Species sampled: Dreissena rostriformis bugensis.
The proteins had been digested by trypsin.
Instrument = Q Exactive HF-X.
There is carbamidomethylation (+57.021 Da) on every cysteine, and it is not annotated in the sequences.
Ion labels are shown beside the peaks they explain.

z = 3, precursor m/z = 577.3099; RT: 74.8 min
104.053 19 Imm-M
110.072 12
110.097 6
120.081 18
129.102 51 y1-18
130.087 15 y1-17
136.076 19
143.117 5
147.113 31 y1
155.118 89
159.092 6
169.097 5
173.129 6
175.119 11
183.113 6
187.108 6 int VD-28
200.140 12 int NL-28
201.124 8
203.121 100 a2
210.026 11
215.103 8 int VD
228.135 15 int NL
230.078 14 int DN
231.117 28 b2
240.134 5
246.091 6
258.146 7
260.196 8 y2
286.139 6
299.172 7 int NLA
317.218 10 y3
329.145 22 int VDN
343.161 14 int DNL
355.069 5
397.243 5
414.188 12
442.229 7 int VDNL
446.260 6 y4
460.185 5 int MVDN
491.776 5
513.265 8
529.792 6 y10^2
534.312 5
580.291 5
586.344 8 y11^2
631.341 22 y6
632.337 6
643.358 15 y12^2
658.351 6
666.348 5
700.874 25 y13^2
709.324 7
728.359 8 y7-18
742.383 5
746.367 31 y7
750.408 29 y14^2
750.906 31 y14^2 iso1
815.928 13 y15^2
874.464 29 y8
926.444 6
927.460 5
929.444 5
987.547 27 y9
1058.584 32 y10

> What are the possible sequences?
VMVDNLALKDGQEGIK - very strong